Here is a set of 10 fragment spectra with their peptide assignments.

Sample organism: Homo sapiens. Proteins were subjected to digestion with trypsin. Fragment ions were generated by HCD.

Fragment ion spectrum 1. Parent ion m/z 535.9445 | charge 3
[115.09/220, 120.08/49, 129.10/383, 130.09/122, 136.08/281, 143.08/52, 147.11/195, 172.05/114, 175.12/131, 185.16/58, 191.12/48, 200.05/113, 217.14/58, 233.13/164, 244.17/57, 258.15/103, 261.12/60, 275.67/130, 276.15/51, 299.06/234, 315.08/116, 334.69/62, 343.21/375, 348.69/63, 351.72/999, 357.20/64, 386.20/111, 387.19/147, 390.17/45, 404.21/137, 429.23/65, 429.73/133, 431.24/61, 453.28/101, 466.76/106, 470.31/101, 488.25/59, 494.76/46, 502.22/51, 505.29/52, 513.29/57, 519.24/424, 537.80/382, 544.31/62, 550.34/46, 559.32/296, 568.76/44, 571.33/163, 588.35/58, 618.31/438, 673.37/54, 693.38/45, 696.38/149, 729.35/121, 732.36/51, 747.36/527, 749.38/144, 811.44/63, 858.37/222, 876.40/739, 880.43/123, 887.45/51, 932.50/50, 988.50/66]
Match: KKVNPYEEVDQEK
Conf.: almost certain
Calculated mass: 1604.8046 Da
Precursor error: +4.4 ppm
Bonds covered: 9 of 12
Precursor neutral mass: 1604.812 Da
Annotation:
[115.09/220 "n/a", 120.08/49 "n/a", 129.10/383 "b2 2+", 130.09/122 "y1-NH3", 136.08/281 "immonium Y", 143.08/52 "n/a", 147.11/195 "y1", 172.05/114 "n/a", 175.12/131 "n/a", 185.16/58 "n/a", 191.12/48 "n/a", 200.05/113 "n/a", 217.14/58 "n/a", 233.13/164 "internal PY-CO", 244.17/57 "n/a", 258.15/103 "y2-H2O", 261.12/60 "internal PY", 275.67/130 "b5-NH3 2+", 276.15/51 "y2", 299.06/234 "n/a", 315.08/116 "n/a", 334.69/62 "n/a", 343.21/375 "n/a", 348.69/63 "n/a", 351.72/999 "n/a", 357.20/64 "b6-NH3 2+", 386.20/111 "y3-H2O", 387.19/147 "y3-NH3", 390.17/45 "internal PYE", 404.21/137 "y3", 429.23/65 "n/a", 429.73/133 "n/a", 431.24/61 "n/a", 453.28/101 "b4-NH3", 466.76/106 "n/a", 470.31/101 "b4", 488.25/59 "n/a", 494.76/46 "b8 2+", 502.22/51 "y4-NH3", 505.29/52 "n/a", 513.29/57 "n/a", 519.24/424 "y4", 537.80/382 "n/a", 544.31/62 "n/a", 550.34/46 "b5-NH3", 559.32/296 "n/a", 568.76/44 "y9 2+", 571.33/163 "n/a", 588.35/58 "n/a", 618.31/438 "y5", 673.37/54 "n/a", 693.38/45 "n/a", 696.38/149 "n/a", 729.35/121 "y6-H2O", 732.36/51 "n/a", 747.36/527 "y6", 749.38/144 "n/a", 811.44/63 "n/a", 858.37/222 "n/a", 876.40/739 "y7", 880.43/123 "n/a", 887.45/51 "n/a", 932.50/50 "n/a", 988.50/66 "b8"]

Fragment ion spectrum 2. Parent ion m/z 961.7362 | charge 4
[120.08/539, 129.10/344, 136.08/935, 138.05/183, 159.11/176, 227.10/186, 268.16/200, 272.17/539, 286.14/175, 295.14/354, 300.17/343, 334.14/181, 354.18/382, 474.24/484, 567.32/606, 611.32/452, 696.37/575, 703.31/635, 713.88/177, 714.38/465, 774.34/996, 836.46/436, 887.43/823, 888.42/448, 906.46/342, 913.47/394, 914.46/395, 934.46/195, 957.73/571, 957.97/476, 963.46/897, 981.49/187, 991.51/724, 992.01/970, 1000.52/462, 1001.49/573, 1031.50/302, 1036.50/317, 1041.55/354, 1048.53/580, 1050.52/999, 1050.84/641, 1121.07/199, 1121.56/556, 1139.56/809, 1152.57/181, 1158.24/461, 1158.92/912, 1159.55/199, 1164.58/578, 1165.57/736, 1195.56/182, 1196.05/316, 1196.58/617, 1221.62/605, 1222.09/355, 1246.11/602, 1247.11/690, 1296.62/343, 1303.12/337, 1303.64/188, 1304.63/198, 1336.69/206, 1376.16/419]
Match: (+43.01)-SARGPAIGIDLGTTYSC(+57.02)VGVFQHGKVEIIANDQGNR
Conf.: highly likely
Calculated mass: 3842.9122 Da
Precursor error: +0.9 ppm
Bonds covered: 11 of 35
Precursor neutral mass: 3842.916 Da
Annotation:
[120.08/539 "immonium F", 129.10/344 "n/a", 136.08/935 "immonium Y", 138.05/183 "n/a", 159.11/176 "n/a", 227.10/186 "n/a", 268.16/200 "n/a", 272.17/539 "n/a", 286.14/175 "internal GID", 295.14/354 "y5 2+", 300.17/343 "n/a", 334.14/181 "n/a", 354.18/382 "n/a", 474.24/484 "y4", 567.32/606 "n/a", 611.32/452 "n/a", 696.37/575 "n/a", 703.31/635 "y6", 713.88/177 "n/a", 714.38/465 "n/a", 774.34/996 "y7", 836.46/436 "n/a", 887.43/823 "y8", 888.42/448 "n/a", 906.46/342 "n/a", 913.47/394 "y16 2+", 914.46/395 "n/a", 934.46/195 "n/a", 957.73/571 "n/a", 957.97/476 "n/a", 963.46/897 "n/a", 981.49/187 "n/a", 991.51/724 "y18 2+", 992.01/970 "y18 2+ isotope", 1000.52/462 "y9", 1001.49/573 "b20-NH3 2+", 1031.50/302 "n/a", 1036.50/317 "n/a", 1041.55/354 "n/a", 1048.53/580 "n/a", 1050.52/999 "n/a", 1050.84/641 "n/a", 1121.07/199 "n/a", 1121.56/556 "n/a", 1139.56/809 "n/a", 1152.57/181 "n/a", 1158.24/461 "n/a", 1158.92/912 "n/a", 1159.55/199 "n/a", 1164.58/578 "y21 2+", 1165.57/736 "n/a", 1195.56/182 "n/a", 1196.05/316 "n/a", 1196.58/617 "n/a", 1221.62/605 "n/a", 1222.09/355 "n/a", 1246.11/602 "y22 2+", 1247.11/690 "n/a", 1296.62/343 "y23 2+", 1303.12/337 "n/a", 1303.64/188 "n/a", 1304.63/198 "n/a", 1336.69/206 "b14-NH3", 1376.16/419 "n/a"]

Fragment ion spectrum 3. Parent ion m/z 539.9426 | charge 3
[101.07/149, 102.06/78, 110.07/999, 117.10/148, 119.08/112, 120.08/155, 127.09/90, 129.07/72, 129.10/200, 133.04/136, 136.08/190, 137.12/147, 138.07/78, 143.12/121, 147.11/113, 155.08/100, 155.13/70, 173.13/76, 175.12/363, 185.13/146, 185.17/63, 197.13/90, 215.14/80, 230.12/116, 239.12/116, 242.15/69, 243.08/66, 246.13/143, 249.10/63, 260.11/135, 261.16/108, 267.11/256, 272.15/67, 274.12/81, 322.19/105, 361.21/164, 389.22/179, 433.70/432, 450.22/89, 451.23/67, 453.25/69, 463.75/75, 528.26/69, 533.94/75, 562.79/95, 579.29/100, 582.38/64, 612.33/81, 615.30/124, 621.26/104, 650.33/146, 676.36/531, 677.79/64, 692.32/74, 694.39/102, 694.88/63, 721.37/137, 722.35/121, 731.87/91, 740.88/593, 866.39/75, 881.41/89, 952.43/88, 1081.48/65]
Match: HEQVYIRSTDVDR
Conf.: almost certain
Calculated mass: 1616.7907 Da
Precursor error: +9.4 ppm
Bonds covered: 7 of 12
Precursor neutral mass: 1616.806 Da
Annotation:
[101.07/149 "immonium Q", 102.06/78 "immonium E", 110.07/999 "immonium H", 117.10/148 "n/a", 119.08/112 "n/a", 120.08/155 "n/a", 127.09/90 "n/a", 129.07/72 "n/a", 129.10/200 "n/a", 133.04/136 "n/a", 136.08/190 "immonium Y", 137.12/147 "n/a", 138.07/78 "n/a", 143.12/121 "n/a", 147.11/113 "n/a", 155.08/100 "n/a", 155.13/70 "n/a", 173.13/76 "n/a", 175.12/363 "y1", 185.13/146 "n/a", 185.17/63 "n/a", 197.13/90 "n/a", 215.14/80 "n/a", 230.12/116 "n/a", 239.12/116 "a2", 242.15/69 "n/a", 243.08/66 "n/a", 246.13/143 "n/a", 249.10/63 "b2-H2O", 260.11/135 "n/a", 261.16/108 "n/a", 267.11/256 "b2", 272.15/67 "n/a", 274.12/81 "n/a", 322.19/105 "n/a", 361.21/164 "n/a", 389.22/179 "y3", 433.70/432 "n/a", 450.22/89 "n/a", 451.23/67 "n/a", 453.25/69 "n/a", 463.75/75 "b7 2+", 528.26/69 "n/a", 533.94/75 "n/a", 562.79/95 "y9 2+", 579.29/100 "n/a", 582.38/64 "n/a", 612.33/81 "y10 2+", 615.30/124 "b10 2+", 621.26/104 "n/a", 650.33/146 "n/a", 676.36/531 "y11 2+", 677.79/64 "n/a", 692.32/74 "y6", 694.39/102 "n/a", 694.88/63 "n/a", 721.37/137 "n/a", 722.35/121 "b12 2+", 731.87/91 "y12-H2O 2+", 740.88/593 "y12 2+", 866.39/75 "n/a", 881.41/89 "n/a", 952.43/88 "n/a", 1081.48/65 "n/a"]

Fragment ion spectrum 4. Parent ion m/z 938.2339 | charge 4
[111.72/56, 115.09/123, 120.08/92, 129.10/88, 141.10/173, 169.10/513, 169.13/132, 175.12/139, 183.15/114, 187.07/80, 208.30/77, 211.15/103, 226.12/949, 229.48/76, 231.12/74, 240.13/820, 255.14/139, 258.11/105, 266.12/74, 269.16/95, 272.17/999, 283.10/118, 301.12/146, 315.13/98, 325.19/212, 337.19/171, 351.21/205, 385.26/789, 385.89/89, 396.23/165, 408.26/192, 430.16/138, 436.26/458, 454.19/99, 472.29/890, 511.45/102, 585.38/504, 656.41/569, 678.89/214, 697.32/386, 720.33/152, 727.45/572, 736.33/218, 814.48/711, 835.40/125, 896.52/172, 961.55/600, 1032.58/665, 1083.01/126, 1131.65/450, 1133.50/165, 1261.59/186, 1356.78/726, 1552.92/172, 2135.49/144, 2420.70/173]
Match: DGQEGPIGPPGPQGEQGVEGAPAAPVPQVAFSAALSLPR via the M+1 peak
Conf.: highly likely
Calculated mass: 3747.8857 Da
Bonds covered: 16 of 38
Precursor neutral mass: 3748.906 Da (M+1 peak)
Annotation:
[111.72/56 "n/a", 115.09/123 "n/a", 120.08/92 "immonium F", 129.10/88 "n/a", 141.10/173 "internal AP-CO", 169.10/513 "internal AP", 169.13/132 "n/a", 175.12/139 "y1", 183.15/114 "internal PI-CO", 187.07/80 "internal EG", 208.30/77 "n/a", 211.15/103 "internal PI", 226.12/949 "internal PQ", 229.48/76 "n/a", 231.12/74 "n/a", 240.13/820 "internal APA", 255.14/139 "y2-NH3", 258.11/105 "internal QE", 266.12/74 "n/a", 269.16/95 "n/a", 272.17/999 "y2", 283.10/118 "b3-H2O", 301.12/146 "b3", 315.13/98 "internal GQE", 325.19/212 "internal VPQ", 337.19/171 "internal PAAP", 351.21/205 "n/a", 385.26/789 "y3", 385.89/89 "n/a", 396.23/165 "internal PQVA", 408.26/192 "n/a", 430.16/138 "b4", 436.26/458 "internal PAAPV", 454.19/99 "n/a", 472.29/890 "y4", 511.45/102 "n/a", 585.38/504 "y5", 656.41/569 "y6", 678.89/214 "y13 2+", 697.32/386 "b7", 720.33/152 "n/a", 727.45/572 "y7", 736.33/218 "b8-H2O", 814.48/711 "y8", 835.40/125 "n/a", 896.52/172 "y18 2+", 961.55/600 "y9", 1032.58/665 "y10", 1083.01/126 "n/a", 1131.65/450 "y11", 1133.50/165 "n/a", 1261.59/186 "n/a", 1356.78/726 "y13", 1552.92/172 "n/a", 2135.49/144 "n/a", 2420.70/173 "n/a"]

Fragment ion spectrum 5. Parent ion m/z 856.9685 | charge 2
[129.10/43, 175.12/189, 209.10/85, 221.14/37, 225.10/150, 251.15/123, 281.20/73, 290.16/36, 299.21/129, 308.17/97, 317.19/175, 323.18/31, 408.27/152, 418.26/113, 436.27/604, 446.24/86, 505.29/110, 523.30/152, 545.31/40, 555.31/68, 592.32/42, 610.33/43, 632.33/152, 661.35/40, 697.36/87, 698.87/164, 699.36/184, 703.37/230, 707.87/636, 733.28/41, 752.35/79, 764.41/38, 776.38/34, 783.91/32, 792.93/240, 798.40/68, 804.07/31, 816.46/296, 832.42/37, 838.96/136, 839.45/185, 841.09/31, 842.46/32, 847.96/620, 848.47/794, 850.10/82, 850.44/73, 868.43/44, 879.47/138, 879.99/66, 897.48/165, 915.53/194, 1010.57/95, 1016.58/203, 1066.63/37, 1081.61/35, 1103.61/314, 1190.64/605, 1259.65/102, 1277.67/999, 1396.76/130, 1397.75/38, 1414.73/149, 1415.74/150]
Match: KGIHSSSTVLASVEAAR
Conf.: almost certain
Calculated mass: 1711.9217 Da
Precursor error: +0.4 ppm
Bonds covered: 15 of 16
Precursor neutral mass: 1711.922 Da
Annotation:
[129.10/43 "n/a", 175.12/189 "y1", 209.10/85 "n/a", 221.14/37 "n/a", 225.10/150 "internal HS", 251.15/123 "internal IH", 281.20/73 "b3-H2O", 290.16/36 "n/a", 299.21/129 "b3", 308.17/97 "internal GIH", 317.19/175 "y3", 323.18/31 "n/a", 408.27/152 "a4", 418.26/113 "b4-H2O", 436.27/604 "b4", 446.24/86 "y4", 505.29/110 "b5-H2O", 523.30/152 "b5", 545.31/40 "y5", 555.31/68 "n/a", 592.32/42 "b6-H2O", 610.33/43 "b6", 632.33/152 "y6", 661.35/40 "n/a", 697.36/87 "b7", 698.87/164 "b14 2+", 699.36/184 "y14-NH3 2+", 703.37/230 "y7", 707.87/636 "y14 2+", 733.28/41 "n/a", 752.35/79 "n/a", 764.41/38 "y15 2+", 776.38/34 "n/a", 783.91/32 "y16-H2O 2+", 792.93/240 "y16 2+", 798.40/68 "b8", 804.07/31 "n/a", 816.46/296 "y8", 832.42/37 "n/a", 838.96/136 "n/a", 839.45/185 "n/a", 841.09/31 "n/a", 842.46/32 "n/a", 847.96/620 "precursor-H2O 2+", 848.47/794 "precursor-NH3 2+", 850.10/82 "n/a", 850.44/73 "n/a", 868.43/44 "n/a", 879.47/138 "b9-H2O", 879.99/66 "n/a", 897.48/165 "b9", 915.53/194 "y9", 1010.57/95 "b10", 1016.58/203 "y10", 1066.63/37 "n/a", 1081.61/35 "b11", 1103.61/314 "y11", 1190.64/605 "y12", 1259.65/102 "y13-H2O", 1277.67/999 "y13", 1396.76/130 "b14", 1397.75/38 "n/a", 1414.73/149 "y14", 1415.74/150 "y14 isotope"]

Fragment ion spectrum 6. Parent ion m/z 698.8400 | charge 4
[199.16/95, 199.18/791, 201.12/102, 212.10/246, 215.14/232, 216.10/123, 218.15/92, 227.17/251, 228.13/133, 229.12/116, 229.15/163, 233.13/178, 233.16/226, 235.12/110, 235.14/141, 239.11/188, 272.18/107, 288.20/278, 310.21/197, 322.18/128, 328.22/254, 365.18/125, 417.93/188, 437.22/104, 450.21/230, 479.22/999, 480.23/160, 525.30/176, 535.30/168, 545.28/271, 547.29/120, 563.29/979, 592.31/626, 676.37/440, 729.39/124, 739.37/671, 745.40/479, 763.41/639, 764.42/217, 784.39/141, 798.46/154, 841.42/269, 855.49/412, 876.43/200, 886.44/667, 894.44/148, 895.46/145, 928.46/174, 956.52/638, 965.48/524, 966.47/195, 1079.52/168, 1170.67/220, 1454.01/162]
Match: HTGPGILSMANAGPNTNGSQFFIC(+57.02)TAK via the M+1 peak
Conf.: highly likely
Calculated mass: 2790.3218 Da
Bonds covered: 13 of 26
Precursor neutral mass: 2791.331 Da (M+1 peak)
Annotation:
[199.16/95 "n/a", 199.18/791 "internal IL-CO", 201.12/102 "y2-NH3", 212.10/246 "internal PN", 215.14/232 "n/a", 216.10/123 "internal NT", 218.15/92 "y2", 227.17/251 "internal IL", 228.13/133 "n/a", 229.12/116 "n/a", 229.15/163 "n/a", 233.13/178 "n/a", 233.16/226 "n/a", 235.12/110 "n/a", 235.14/141 "n/a", 239.11/188 "b2", 272.18/107 "n/a", 288.20/278 "n/a", 310.21/197 "n/a", 322.18/128 "n/a", 328.22/254 "n/a", 365.18/125 "n/a", 417.93/188 "n/a", 437.22/104 "n/a", 450.21/230 "b5", 479.22/999 "y4", 480.23/160 "n/a", 525.30/176 "n/a", 535.30/168 "a6", 545.28/271 "b6-H2O", 547.29/120 "n/a", 563.29/979 "b6", 592.31/626 "y5", 676.37/440 "b7", 729.39/124 "n/a", 739.37/671 "y6", 745.40/479 "b8-H2O", 763.41/639 "b8", 764.42/217 "n/a", 784.39/141 "n/a", 798.46/154 "n/a", 841.42/269 "n/a", 855.49/412 "n/a", 876.43/200 "b9-H2O", 886.44/667 "y7", 894.44/148 "b9", 895.46/145 "n/a", 928.46/174 "n/a", 956.52/638 "n/a", 965.48/524 "b10", 966.47/195 "n/a", 1079.52/168 "b11", 1170.67/220 "n/a", 1454.01/162 "n/a"]

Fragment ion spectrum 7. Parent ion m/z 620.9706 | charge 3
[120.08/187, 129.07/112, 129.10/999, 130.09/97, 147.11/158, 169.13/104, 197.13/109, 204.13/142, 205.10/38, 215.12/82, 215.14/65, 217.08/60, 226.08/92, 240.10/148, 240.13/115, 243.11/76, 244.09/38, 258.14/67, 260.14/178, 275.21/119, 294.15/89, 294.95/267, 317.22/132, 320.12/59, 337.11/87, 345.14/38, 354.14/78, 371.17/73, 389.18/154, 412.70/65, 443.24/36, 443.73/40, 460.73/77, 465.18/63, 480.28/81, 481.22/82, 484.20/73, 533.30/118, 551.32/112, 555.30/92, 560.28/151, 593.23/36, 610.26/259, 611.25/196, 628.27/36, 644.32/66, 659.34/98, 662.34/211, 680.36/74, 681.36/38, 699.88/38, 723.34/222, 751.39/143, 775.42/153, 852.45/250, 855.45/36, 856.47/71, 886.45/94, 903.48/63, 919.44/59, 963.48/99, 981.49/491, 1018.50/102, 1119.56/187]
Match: QQNQEITDQLEEEKK via the M+1 peak
Conf.: highly likely
Calculated mass: 1858.8908 Da
Bonds covered: 9 of 14
Precursor neutral mass: 1859.890 Da (M+1 peak)
Annotation:
[120.08/187 "n/a", 129.07/112 "n/a", 129.10/999 "y1-H2O", 130.09/97 "y1-NH3", 147.11/158 "y1", 169.13/104 "n/a", 197.13/109 "n/a", 204.13/142 "n/a", 205.10/38 "n/a", 215.12/82 "n/a", 215.14/65 "n/a", 217.08/60 "n/a", 226.08/92 "n/a", 240.10/148 "b2-NH3", 240.13/115 "n/a", 243.11/76 "n/a", 244.09/38 "n/a", 258.14/67 "y4-H2O 2+", 260.14/178 "n/a", 275.21/119 "y2", 294.15/89 "n/a", 294.95/267 "n/a", 317.22/132 "n/a", 320.12/59 "n/a", 337.11/87 "n/a", 345.14/38 "internal TDQ", 354.14/78 "b3-NH3", 371.17/73 "n/a", 389.18/154 "n/a", 412.70/65 "n/a", 443.24/36 "y7-H2O 2+", 443.73/40 "y7-NH3 2+", 460.73/77 "n/a", 465.18/63 "n/a", 480.28/81 "n/a", 481.22/82 "b4-H2O", 484.20/73 "n/a", 533.30/118 "y4", 551.32/112 "n/a", 555.30/92 "n/a", 560.28/151 "y9 2+", 593.23/36 "n/a", 610.26/259 "b5-H2O", 611.25/196 "n/a", 628.27/36 "b5", 644.32/66 "y5-H2O", 659.34/98 "n/a", 662.34/211 "y5", 680.36/74 "n/a", 681.36/38 "n/a", 699.88/38 "n/a", 723.34/222 "b6-H2O", 751.39/143 "n/a", 775.42/153 "y6", 852.45/250 "n/a", 855.45/36 "n/a", 856.47/71 "n/a", 886.45/94 "y7-NH3", 903.48/63 "y7", 919.44/59 "n/a", 963.48/99 "n/a", 981.49/491 "n/a", 1018.50/102 "y8", 1119.56/187 "y9"]

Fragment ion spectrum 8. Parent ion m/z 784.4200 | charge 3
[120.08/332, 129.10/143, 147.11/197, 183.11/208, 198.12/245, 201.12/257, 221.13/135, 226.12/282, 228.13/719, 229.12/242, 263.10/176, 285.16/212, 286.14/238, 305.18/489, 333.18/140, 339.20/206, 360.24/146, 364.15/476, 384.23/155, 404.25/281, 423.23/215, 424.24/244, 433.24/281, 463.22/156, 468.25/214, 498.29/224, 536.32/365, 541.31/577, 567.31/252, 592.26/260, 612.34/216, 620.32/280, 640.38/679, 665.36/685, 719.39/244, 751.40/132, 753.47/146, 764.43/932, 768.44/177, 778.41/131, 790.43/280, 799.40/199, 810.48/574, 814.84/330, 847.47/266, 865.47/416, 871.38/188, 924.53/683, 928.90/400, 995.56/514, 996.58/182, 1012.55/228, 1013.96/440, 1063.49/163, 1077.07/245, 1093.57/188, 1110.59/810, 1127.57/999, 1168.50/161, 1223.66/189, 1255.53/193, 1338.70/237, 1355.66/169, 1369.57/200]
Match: (+42.01)-GVPQIEVTFDIDANGIVHVSAK
Conf.: highly likely
Calculated mass: 2350.2169 Da
Precursor error: +9.0 ppm
Bonds covered: 14 of 21
Precursor neutral mass: 2350.238 Da
Annotation:
[120.08/332 "immonium F", 129.10/143 "y1-H2O", 147.11/197 "y1", 183.11/208 "n/a", 198.12/245 "n/a", 201.12/257 "y2-NH3", 221.13/135 "n/a", 226.12/282 "n/a", 228.13/719 "n/a", 229.12/242 "n/a", 263.10/176 "n/a", 285.16/212 "internal NGI", 286.14/238 "n/a", 305.18/489 "y3", 333.18/140 "n/a", 339.20/206 "internal PQI", 360.24/146 "n/a", 364.15/476 "internal TFD", 384.23/155 "internal NGIV", 404.25/281 "y4", 423.23/215 "internal VHVS", 424.24/244 "n/a", 433.24/281 "n/a", 463.22/156 "internal VTFD", 468.25/214 "internal PQIE", 498.29/224 "y10 2+", 536.32/365 "n/a", 541.31/577 "y5", 567.31/252 "internal PQIEV", 592.26/260 "n/a", 612.34/216 "y12 2+", 620.32/280 "n/a", 640.38/679 "y6", 665.36/685 "n/a", 719.39/244 "n/a", 751.40/132 "y21 3+", 753.47/146 "y7", 764.43/932 "n/a", 768.44/177 "n/a", 778.41/131 "precursor-H2O 3+", 790.43/280 "n/a", 799.40/199 "n/a", 810.48/574 "y8", 814.84/330 "n/a", 847.47/266 "n/a", 865.47/416 "n/a", 871.38/188 "n/a", 924.53/683 "y9", 928.90/400 "n/a", 995.56/514 "y10", 996.58/182 "n/a", 1012.55/228 "n/a", 1013.96/440 "n/a", 1063.49/163 "n/a", 1077.07/245 "y20 2+", 1093.57/188 "y11-NH3", 1110.59/810 "y11", 1127.57/999 "n/a", 1168.50/161 "n/a", 1223.66/189 "n/a", 1255.53/193 "n/a", 1338.70/237 "y13", 1355.66/169 "n/a", 1369.57/200 "n/a"]

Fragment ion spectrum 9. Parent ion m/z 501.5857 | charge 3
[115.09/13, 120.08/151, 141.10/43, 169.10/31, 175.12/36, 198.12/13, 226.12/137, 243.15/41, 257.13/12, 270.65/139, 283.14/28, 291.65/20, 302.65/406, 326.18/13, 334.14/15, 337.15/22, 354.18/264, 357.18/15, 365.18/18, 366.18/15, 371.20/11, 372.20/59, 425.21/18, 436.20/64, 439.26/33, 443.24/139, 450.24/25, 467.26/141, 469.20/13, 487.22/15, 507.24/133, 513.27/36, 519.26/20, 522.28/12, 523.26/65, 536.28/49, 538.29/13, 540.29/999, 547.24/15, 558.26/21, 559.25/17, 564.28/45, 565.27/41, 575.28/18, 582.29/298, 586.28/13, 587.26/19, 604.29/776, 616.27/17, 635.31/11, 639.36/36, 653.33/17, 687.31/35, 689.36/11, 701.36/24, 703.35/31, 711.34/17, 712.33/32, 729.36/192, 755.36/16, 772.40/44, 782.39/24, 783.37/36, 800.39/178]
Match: PQQIDFAVPANM(+15.99)R
Conf.: almost certain
Calculated mass: 1501.7347 Da
Precursor error: +0.3 ppm
Bonds covered: 10 of 12
Precursor neutral mass: 1501.735 Da
Annotation:
[115.09/13 "n/a", 120.08/151 "immonium F", 141.10/43 "internal PA-CO", 169.10/31 "internal PA", 175.12/36 "y1", 198.12/13 "a2", 226.12/137 "b2", 243.15/41 "n/a", 257.13/12 "internal QQ", 270.65/139 "y5-CH4SO 2+", 283.14/28 "internal PAN", 291.65/20 "n/a", 302.65/406 "y5 2+", 326.18/13 "a3", 334.14/15 "internal DFA", 337.15/22 "b3-NH3", 354.18/264 "b3", 357.18/15 "internal QID", 365.18/18 "n/a", 366.18/15 "n/a", 371.20/11 "n/a", 372.20/59 "y3-CH4SO", 425.21/18 "n/a", 436.20/64 "y3", 439.26/33 "a4", 443.24/139 "y4-CH4SO", 450.24/25 "b4-NH3", 467.26/141 "b4", 469.20/13 "n/a", 487.22/15 "n/a", 507.24/133 "y4", 513.27/36 "n/a", 519.26/20 "n/a", 522.28/12 "n/a", 523.26/65 "n/a", 536.28/49 "n/a", 538.29/13 "n/a", 540.29/999 "y5-CH4SO", 547.24/15 "n/a", 558.26/21 "n/a", 559.25/17 "n/a", 564.28/45 "b5-H2O", 565.27/41 "b5-NH3", 575.28/18 "n/a", 582.29/298 "b5", 586.28/13 "n/a", 587.26/19 "y5-NH3", 604.29/776 "y5", 616.27/17 "n/a", 635.31/11 "n/a", 639.36/36 "y6-CH4SO", 653.33/17 "n/a", 687.31/35 "n/a", 689.36/11 "n/a", 701.36/24 "a6", 703.35/31 "y6", 711.34/17 "b6-H2O", 712.33/32 "b6-NH3", 729.36/192 "b6", 755.36/16 "n/a", 772.40/44 "a7", 782.39/24 "b7-H2O", 783.37/36 "b7-NH3", 800.39/178 "b7"]

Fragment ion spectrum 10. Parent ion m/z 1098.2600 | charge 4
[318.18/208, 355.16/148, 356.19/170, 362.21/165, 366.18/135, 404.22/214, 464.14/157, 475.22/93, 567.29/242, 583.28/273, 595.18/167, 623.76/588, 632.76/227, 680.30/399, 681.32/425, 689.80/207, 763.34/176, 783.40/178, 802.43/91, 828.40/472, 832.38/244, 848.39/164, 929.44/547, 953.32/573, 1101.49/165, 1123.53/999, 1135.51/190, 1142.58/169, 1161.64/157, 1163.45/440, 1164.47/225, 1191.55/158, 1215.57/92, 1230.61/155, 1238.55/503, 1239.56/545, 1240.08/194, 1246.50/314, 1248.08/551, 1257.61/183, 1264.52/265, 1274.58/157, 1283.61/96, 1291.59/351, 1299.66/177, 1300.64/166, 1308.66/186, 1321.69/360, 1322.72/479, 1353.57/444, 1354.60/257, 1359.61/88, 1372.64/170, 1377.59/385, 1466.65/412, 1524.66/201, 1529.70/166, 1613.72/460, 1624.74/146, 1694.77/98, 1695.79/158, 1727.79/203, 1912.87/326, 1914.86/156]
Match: SSEC(+57.02)MKDDPITLFVALSPQGTAQGELFLDDGHTFNYQTR via the M+1 peak
Conf.: highly likely
Calculated mass: 4388.0366 Da
Bonds covered: 22 of 38
Precursor neutral mass: 4389.011 Da (M+1 peak)
Annotation:
[318.18/208 "internal FVA", 355.16/148 "n/a", 356.19/170 "n/a", 362.21/165 "internal TLF", 366.18/135 "n/a", 404.22/214 "y3", 464.14/157 "b4", 475.22/93 "n/a", 567.29/242 "y4", 583.28/273 "internal PQGTAQ", 595.18/167 "b5", 623.76/588 "b11-H2O 2+", 632.76/227 "b11 2+", 680.30/399 "b12-H2O 2+", 681.32/425 "y5", 689.80/207 "n/a", 763.34/176 "n/a", 783.40/178 "n/a", 802.43/91 "n/a", 828.40/472 "y6", 832.38/244 "y22 3+", 848.39/164 "n/a", 929.44/547 "y7", 953.32/573 "b8", 1101.49/165 "n/a", 1123.53/999 "y9", 1135.51/190 "y20 2+", 1142.58/169 "n/a", 1161.64/157 "n/a", 1163.45/440 "b10", 1164.47/225 "n/a", 1191.55/158 "n/a", 1215.57/92 "n/a", 1230.61/155 "n/a", 1238.55/503 "y10", 1239.56/545 "y22-NH3 2+", 1240.08/194 "n/a", 1246.50/314 "b11-H2O", 1248.08/551 "y22 2+", 1257.61/183 "n/a", 1264.52/265 "b11", 1274.58/157 "n/a", 1283.61/96 "n/a", 1291.59/351 "y23 2+", 1299.66/177 "n/a", 1300.64/166 "n/a", 1308.66/186 "n/a", 1321.69/360 "n/a", 1322.72/479 "n/a", 1353.57/444 "y11", 1354.60/257 "n/a", 1359.61/88 "b12-H2O", 1372.64/170 "n/a", 1377.59/385 "b12", 1466.65/412 "y12", 1524.66/201 "b13", 1529.70/166 "n/a", 1613.72/460 "y13", 1624.74/146 "b30-H2O 2+", 1694.77/98 "b15", 1695.79/158 "b15 isotope", 1727.79/203 "n/a", 1912.87/326 "y16", 1914.86/156 "n/a"]